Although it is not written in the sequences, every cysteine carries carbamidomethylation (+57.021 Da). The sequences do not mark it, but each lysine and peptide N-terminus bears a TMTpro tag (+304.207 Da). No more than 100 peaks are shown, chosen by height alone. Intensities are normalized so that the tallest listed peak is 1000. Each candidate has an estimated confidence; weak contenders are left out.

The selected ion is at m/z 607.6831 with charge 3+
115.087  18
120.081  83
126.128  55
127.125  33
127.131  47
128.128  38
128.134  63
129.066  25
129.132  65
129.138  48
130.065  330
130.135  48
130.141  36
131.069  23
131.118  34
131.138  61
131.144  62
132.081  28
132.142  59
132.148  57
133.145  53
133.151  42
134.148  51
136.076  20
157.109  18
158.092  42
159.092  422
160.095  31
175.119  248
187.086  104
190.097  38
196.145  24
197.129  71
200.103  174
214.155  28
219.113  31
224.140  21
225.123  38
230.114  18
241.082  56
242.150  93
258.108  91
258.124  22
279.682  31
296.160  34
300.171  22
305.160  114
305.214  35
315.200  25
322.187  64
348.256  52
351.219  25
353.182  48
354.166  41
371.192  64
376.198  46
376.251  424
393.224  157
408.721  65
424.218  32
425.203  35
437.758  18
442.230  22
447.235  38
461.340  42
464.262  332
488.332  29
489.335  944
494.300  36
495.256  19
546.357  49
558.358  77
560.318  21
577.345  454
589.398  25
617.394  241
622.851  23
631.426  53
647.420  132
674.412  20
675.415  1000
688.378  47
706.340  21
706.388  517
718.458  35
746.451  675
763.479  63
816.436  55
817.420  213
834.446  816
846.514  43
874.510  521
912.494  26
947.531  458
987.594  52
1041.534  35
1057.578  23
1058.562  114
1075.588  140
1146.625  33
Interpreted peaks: 175.12 y1 +R, 322.19 y2 +F, 393.22 y3 +A, 464.26 y4 +A, 577.35 y5 +L, 706.39 y6 +E, 834.45 y7 +Q, 947.53 y8 +L, 1075.59 y9 +Q, 1146.63 y10 +A, 376.25 b1 +A, 489.34 b2 +L, 675.42 b3 +W, 746.45 b4 +A, 874.51 b5 +Q, 987.59 b6 +L, 157.11 y1-H2O, 158.09 y1-NH3, 305.16 y2-NH3, 376.20 y3-NH3, 447.24 y4-NH3, 560.32 y5-NH3, 688.38 y6-H2O, 816.44 y7-H2O, 817.42 y7-NH3, 408.72 y7-H2O++, 1057.58 y9-H2O, 1058.56 y9-NH3, 348.26 a1, 461.34 a2, 647.42 a3, 718.46 a4, 846.51 a5, 200.10 int(AQ), 214.16 int(QL-CO), 219.11 int(AF), 230.11 int(QE-CO), 242.15 int(QL), 258.11 int(QE), 258.12 int(WA), 300.17 int(LW), 353.18 int(LQE-H2O), 371.19 int(LQE), 442.23 int(QELA), 120.08 Imm-F, 159.09 Imm-W, 305.21 tag ion, 126.13 tag reporter, 127.13 tag reporter, 127.13 tag reporter, 128.13 tag reporter, 128.13 tag reporter, 129.13 tag reporter, 129.14 tag reporter, 130.14 tag reporter, 130.14 tag reporter, 131.14 tag reporter, 131.14 tag reporter, 132.14 tag reporter, 132.15 tag reporter, 133.15 tag reporter, 133.15 tag reporter, 134.15 tag reporter, 160.10 Imm-W iso1
Peptide call: ALWAQLQELAAFR
Probability correct: 0.99
Alternatives: nothing close
Mods: only the fixed ones
Theoretical neutral mass: 1820.0269 Da
Intensity explained: 85%
Bond coverage: 12 of 12
From protein: Spectrin beta chain, erythrocytic-like (LOC103067093, A0A9F2WA83)
Measured neutral mass: 1820.027 Da

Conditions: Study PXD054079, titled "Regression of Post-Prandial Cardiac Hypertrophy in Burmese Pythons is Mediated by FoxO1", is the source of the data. The sample analysed here came from Python bivittatus. Experimental condition: material: heart ventricle tissue; mixed: pooled feeding timepoints (TMT multiplex). Digested with trypsin. The instrument used was Q Exactive HF-X. Charge deconvolution was applied to those fragments whose charge was readable.